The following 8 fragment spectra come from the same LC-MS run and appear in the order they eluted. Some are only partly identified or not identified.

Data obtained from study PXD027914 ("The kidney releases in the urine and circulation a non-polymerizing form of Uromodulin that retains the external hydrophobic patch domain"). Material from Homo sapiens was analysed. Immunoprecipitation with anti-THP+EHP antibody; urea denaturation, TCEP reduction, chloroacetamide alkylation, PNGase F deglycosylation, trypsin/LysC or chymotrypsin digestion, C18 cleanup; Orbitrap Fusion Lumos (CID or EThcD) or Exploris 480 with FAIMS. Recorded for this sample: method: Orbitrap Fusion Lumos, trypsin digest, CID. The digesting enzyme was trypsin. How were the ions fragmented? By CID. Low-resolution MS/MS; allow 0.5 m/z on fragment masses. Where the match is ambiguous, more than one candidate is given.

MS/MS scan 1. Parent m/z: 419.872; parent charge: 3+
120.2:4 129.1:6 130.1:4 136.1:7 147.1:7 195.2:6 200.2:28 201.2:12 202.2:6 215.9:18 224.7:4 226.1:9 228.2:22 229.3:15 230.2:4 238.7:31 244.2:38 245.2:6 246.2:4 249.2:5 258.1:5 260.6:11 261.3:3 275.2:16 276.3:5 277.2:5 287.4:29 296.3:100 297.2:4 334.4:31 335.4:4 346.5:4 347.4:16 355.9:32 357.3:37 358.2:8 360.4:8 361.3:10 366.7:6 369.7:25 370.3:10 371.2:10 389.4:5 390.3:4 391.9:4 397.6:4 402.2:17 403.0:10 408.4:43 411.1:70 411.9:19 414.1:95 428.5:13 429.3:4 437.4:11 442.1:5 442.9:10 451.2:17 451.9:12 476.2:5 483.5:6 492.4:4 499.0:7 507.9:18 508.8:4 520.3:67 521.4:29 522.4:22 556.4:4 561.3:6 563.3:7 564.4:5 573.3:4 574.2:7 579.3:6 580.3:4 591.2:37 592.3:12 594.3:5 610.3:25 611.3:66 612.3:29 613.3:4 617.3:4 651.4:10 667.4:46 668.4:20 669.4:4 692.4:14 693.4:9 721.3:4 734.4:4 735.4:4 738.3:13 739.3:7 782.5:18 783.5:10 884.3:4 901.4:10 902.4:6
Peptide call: HHNSDFYIPK (99%)
Peak identities: 296.3 b(5)++ | 414.1 prec-H2O+++ | 520.3 y(4) | 667.4 y(5) | 244.2 y(2) | 591.2 b(5) | 357.3 y(3) | 238.7 b(4)++ | 334.4 y(5)++ | 521.4 y(4) 13C | 369.7 b(6)++ | 668.4 y(5) 13C | 507.9 b(8)++ | 782.5 y(6) | 451.2 b(7)++ | 275.2 b(2) | 738.3 b(6) | 592.3 b(5) 13C | 901.4 b(7) | 371.2 b(3)-H2O | 783.5 y(6) 13C | 226.1 y(2)-H2O | 358.2 y(3) 13C | 739.3 b(6) 13C | 136.1 Imm-Y | 147.1 y(1) | 902.4 b(7) 13C | 476.2 b(4) | 120.2 Imm-F | 492.4 y(8)++ | 573.3 b(5)-H2O | 556.4 b(9)++

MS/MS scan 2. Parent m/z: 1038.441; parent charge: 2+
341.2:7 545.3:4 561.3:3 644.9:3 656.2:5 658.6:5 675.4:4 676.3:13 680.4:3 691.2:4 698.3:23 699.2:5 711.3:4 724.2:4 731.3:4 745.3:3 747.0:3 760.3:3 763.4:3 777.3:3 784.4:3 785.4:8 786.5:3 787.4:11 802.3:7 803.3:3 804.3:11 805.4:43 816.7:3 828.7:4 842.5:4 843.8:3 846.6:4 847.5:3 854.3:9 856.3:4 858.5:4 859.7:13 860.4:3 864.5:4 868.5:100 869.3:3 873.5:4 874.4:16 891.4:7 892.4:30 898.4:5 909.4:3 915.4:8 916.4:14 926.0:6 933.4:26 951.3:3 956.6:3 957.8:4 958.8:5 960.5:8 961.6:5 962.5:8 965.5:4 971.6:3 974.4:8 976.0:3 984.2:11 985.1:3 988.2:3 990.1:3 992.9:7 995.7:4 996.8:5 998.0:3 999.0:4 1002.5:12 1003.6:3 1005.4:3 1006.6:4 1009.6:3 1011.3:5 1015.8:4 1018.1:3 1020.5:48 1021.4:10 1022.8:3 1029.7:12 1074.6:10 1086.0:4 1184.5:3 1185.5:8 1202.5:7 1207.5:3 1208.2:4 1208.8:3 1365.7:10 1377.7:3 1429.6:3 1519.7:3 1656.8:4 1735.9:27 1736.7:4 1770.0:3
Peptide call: PGADPC[Carbamidomethyl]LYQNGGC[Carbamidomethyl]EHIC[Carbamidomethyl]K (99%)
Peak identities: 868.5 y(14)++ | 1735.9 y(14) | 874.4 b(8) | 859.7 y(14)-H2O++ | 1002.5 b(9) | 1029.7 prec-H2O++ | 1365.7 y(11) | 1074.6 y(9) | 1185.5 y(10)-NH3 | 960.5 y(8) | 341.2 b(4) | 926.0 y(15)++ | 1736.7 y(14) 13C | 711.3 b(7) | 1656.8 b(15) | 1003.6 b(9) 13C | 1770.0 b(16) | 1519.7 b(14) | 1184.5 y(10)-H2O

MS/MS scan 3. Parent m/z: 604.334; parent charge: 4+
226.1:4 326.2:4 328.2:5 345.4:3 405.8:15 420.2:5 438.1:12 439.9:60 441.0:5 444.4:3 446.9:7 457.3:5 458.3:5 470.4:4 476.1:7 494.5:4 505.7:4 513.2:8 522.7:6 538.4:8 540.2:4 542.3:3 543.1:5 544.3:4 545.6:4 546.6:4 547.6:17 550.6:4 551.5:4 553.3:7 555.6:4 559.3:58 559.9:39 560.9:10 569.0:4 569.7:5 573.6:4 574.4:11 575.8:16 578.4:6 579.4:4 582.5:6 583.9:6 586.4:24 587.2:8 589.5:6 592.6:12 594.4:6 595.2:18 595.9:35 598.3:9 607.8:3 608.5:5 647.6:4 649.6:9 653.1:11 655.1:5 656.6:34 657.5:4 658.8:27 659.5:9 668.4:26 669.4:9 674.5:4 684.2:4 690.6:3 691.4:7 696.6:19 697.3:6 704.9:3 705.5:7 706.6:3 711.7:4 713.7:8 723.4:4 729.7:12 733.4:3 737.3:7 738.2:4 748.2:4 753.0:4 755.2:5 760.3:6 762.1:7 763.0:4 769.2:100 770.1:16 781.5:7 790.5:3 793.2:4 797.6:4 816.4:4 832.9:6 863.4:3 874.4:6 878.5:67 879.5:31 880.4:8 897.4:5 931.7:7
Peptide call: N[Deamidated]LVLHSARPGAPPPQPLDLQHR (95%)
Peak identities: 769.2 b(15)++ | 878.5 y(7) | 439.9 y(7)++ | 559.3 b(11)++ | 656.6 b(13)++ | 879.5 y(7) 13C | 658.8 y(18)+++ | 668.4 y(5) | 405.8 b(12)+++ | 729.7 y(20)+++ | 438.1 b(13)+++ or b(8)-H2O++ | 649.6 y(11)++ | 669.4 y(5) 13C | 513.2 b(15)+++ | 781.5 y(6) | 553.3 y(4) | 578.4 b(5) | 328.2 b(3)

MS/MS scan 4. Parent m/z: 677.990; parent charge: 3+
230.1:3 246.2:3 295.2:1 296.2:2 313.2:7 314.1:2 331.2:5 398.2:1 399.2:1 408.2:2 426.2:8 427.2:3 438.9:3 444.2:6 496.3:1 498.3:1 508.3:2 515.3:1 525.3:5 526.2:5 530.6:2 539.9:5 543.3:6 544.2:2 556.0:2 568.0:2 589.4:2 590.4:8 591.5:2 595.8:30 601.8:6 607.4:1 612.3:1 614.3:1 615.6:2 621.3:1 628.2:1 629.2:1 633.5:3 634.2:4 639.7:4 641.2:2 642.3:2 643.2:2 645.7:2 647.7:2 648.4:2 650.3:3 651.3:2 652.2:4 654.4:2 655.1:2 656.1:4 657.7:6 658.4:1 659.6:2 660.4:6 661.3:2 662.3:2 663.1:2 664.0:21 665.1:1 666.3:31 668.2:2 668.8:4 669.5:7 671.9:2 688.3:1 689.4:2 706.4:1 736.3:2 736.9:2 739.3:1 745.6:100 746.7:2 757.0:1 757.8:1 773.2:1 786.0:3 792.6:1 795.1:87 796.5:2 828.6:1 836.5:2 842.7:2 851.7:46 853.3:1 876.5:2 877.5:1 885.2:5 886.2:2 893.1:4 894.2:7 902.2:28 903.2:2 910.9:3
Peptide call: N[Deamidated]NTLVYFTSDHGGHLEAR (60%) or NN[Deamidated]TLVYFTSDHGGHLEAR (40%)
Peak identities, taking the likeliest candidate: 745.6 y(13)++ | 795.1 y(14)++ | 851.7 y(15)++ | 902.2 y(16)++ | 664.0 y(12)++ | 426.2 b(4)-H2O | 543.3 b(5) | 444.2 b(4) | 331.2 b(3) | 525.3 b(5)-H2O | 539.9 y(10)++ | 230.1 b(2) | 246.2 y(2) | 876.5 y(8) | 544.2 b(5) 13C | 877.5 y(8) 13C

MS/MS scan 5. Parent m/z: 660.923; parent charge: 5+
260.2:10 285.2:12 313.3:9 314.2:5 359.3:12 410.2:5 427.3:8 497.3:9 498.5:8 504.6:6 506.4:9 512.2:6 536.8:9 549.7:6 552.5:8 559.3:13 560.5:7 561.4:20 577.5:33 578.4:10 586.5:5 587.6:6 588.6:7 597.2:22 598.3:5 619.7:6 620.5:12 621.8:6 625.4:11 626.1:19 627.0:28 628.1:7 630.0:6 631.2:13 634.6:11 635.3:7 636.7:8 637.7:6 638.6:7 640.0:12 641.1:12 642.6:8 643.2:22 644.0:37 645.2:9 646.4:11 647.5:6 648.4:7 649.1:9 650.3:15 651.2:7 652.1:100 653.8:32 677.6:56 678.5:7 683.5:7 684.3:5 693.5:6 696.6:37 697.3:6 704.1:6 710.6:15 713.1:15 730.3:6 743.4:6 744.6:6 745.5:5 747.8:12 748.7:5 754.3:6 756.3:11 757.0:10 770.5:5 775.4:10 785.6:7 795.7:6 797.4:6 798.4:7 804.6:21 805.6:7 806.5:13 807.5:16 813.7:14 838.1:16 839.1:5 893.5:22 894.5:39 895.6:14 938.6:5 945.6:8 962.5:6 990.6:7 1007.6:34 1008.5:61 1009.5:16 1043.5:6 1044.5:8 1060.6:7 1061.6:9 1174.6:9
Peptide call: GKASTDTM[Oxidation]GRPC[Carbamidomethyl]LPWNSATVLQQTYHAHR with an M+1 precursor (90%) or GKASTDTMGRP[Oxidation]C[Carbamidomethyl]LPWNSATVLQQTYHAHR with an M+1 precursor (5%)
Peak identities, taking the likeliest candidate: 677.6 y(11)++ or b(19)-H2O+++ | 894.5 y(7)-H2O or b(16)++ | 696.6 b(13)++ | 577.5 y(9)++ | 627.0 y(10)++ | 643.2 b(7)-H2O | 597.2 b(16)+++ | 838.1 b(15)++ | 713.1 y(12)++ | 813.7 y(14)++ | 640.0 b(12)++ | 427.3 b(5)-H2O | 938.6 b(17)++

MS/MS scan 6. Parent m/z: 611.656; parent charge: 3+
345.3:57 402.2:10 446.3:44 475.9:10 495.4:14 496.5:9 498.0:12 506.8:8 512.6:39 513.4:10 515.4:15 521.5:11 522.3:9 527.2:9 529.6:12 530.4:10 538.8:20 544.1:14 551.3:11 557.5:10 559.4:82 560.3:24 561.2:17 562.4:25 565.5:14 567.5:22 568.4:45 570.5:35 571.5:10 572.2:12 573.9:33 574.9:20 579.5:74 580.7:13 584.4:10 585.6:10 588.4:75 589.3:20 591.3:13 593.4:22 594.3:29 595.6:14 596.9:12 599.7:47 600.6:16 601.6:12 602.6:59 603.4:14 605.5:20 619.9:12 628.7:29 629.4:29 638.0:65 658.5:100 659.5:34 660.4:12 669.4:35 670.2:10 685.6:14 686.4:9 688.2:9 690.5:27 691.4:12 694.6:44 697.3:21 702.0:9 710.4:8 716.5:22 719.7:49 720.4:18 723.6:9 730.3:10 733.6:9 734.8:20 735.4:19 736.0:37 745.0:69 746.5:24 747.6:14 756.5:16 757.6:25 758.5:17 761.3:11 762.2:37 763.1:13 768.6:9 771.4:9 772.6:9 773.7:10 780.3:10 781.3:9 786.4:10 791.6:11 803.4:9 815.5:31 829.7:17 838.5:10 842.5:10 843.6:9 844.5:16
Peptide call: NPQDKDGSFSVVITGLR (99%)
Peak identities: 658.5 y(6) | 559.4 y(5) | 588.4 b(11)++ | 745.0 b(14)++ | 638.0 b(12)++ | 345.3 y(3) | 568.4 y(11)++ | 694.6 b(13)++ | 446.3 y(4) | 659.5 y(6) 13C | 573.9 y(16)+++ | 757.6 y(7) | 560.3 y(5) 13C | 538.8 b(10)++ | 844.5 y(8) | 495.4 b(9)++ | 842.5 b(8)

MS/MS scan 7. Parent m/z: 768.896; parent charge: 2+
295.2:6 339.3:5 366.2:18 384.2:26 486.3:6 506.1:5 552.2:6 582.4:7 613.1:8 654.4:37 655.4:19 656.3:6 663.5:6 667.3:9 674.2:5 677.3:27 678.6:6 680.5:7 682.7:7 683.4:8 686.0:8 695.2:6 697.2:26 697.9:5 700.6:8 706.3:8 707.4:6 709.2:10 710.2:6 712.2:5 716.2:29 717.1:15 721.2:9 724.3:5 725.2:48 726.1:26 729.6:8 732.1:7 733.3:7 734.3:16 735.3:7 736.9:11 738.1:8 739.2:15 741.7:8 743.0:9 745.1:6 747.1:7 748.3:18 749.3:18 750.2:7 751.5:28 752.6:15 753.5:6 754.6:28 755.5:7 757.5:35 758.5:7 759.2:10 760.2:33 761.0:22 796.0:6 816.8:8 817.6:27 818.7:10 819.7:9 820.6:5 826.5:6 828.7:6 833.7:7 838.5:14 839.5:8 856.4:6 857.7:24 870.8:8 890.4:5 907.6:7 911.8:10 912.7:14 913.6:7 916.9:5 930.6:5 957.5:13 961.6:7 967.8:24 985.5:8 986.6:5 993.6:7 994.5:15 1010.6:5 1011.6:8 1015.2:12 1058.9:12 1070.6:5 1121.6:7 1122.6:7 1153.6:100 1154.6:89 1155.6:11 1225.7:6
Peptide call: SGPAAPAQSYTALFR (99%)
Peak identities: 1153.6 y(10) | 1154.6 y(10) 13C | 725.2 y(14)++ | 760.2 prec-H2O++ | 697.2 y(13)++ | 384.2 b(5) | 857.7 y(7) | 366.2 b(5)-H2O | 985.5 y(8) | 613.1 y(11)++ | 680.5 b(8) | 295.2 b(4)-H2O | 552.2 b(7) | 930.6 b(10) | 986.6 y(8) 13C

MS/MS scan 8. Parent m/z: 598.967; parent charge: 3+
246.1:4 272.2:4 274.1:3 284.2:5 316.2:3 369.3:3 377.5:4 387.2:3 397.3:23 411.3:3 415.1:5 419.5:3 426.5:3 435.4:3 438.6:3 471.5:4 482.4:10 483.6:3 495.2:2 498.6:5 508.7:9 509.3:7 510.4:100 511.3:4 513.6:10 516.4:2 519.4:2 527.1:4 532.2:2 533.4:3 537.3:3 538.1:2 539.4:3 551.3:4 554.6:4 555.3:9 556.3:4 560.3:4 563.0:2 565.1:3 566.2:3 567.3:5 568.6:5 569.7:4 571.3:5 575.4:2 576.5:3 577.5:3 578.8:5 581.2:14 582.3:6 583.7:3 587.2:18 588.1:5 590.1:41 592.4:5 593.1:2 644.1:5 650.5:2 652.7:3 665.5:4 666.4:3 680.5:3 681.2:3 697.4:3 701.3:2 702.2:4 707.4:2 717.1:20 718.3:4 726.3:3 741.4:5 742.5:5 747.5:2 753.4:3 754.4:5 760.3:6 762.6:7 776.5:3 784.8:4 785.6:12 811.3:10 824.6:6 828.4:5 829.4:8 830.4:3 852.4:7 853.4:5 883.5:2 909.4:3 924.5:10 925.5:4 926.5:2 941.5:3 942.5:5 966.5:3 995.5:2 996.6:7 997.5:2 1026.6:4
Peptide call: SHDQVWVLSWGDVHK with an M+2 precursor (99%)
Peak identities: 924.5 y(8)-NH3 | 811.3 y(7)-NH3 | 555.3 y(5) | 852.4 b(7) | 741.4 y(6) | 567.3 b(5) | 828.4 y(7) | 556.3 y(5) 13C | 925.5 y(8)-NH3 13C | 753.4 b(6) | 941.5 y(8)